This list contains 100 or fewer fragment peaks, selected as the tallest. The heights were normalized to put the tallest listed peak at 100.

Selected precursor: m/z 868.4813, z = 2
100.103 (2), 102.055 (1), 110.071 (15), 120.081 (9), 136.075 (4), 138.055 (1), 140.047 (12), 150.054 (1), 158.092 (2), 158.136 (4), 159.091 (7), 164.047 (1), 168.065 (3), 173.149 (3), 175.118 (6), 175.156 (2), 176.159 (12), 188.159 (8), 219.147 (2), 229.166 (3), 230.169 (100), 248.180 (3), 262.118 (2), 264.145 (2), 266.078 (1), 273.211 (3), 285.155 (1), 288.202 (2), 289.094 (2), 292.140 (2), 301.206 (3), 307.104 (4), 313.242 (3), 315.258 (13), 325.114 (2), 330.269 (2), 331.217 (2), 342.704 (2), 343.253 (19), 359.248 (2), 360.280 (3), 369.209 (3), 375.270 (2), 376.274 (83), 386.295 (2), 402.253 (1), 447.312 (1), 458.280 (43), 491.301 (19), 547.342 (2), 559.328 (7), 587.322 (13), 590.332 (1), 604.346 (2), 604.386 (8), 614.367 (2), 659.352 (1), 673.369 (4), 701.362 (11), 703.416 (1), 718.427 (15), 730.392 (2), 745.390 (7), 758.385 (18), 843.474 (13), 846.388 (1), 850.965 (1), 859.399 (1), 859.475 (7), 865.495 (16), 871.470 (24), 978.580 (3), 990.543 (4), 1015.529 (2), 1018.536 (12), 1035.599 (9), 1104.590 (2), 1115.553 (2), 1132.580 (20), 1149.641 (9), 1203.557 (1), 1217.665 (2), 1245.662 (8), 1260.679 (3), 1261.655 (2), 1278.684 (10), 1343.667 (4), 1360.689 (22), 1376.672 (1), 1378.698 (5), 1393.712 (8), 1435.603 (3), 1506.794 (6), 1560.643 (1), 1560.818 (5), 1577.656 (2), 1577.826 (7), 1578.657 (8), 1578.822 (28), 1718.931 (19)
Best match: [+229.1629]-LDENGLFNIDK[+229.1629]
Assignment confidence: high
PTMs: a TMT 6/10/11-plex tag on the N-terminus and a TMT 6/10/11-plex tag on K11 | Molecular formula: C72[13C]8H128N16[15N]2O24 | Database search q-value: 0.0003 | Organism: Nematostella vectensis
Fragment assignments: {"imm(E)": 102.055, "imm(F)": 120.081, "tag ion": 230.169, "internal FN": 262.118, "internal NGL": 285.155, "a1": 315.258, "b1": 343.253, "y1-NH3": 359.248, "y1": 376.274, "b2": 458.280, "y2": 491.301, "a3": 559.328, "b3": 587.322, "y3": 604.386, "a4": 673.369, "b4": 701.362, "y4": 718.427, "a5": 730.392, "b5": 758.385, "a6": 843.474, "parent-H2O²⁺": 859.475, "y5": 865.495, "b6": 871.470, "y6": 978.580, "a7": 990.543, "b7": 1018.536, "y7": 1035.599, "a8": 1104.590, "b8-NH3": 1115.553, "b8": 1132.580, "y8": 1149.641, "a9": 1217.665, "b9": 1245.662, "y9-H2O": 1260.679, "y9-NH3": 1261.655, "y9": 1278.684, "b10-NH3": 1343.667, "b10": 1360.689, "y10-NH3": 1376.672, "y10": 1393.712}

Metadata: The sample originates from Nematostella vectensis. Recorded for this sample: material: decellularized mesoglea (extracellular matrix). The enzyme used for digestion was trypsin. MS instrument: Q Exactive.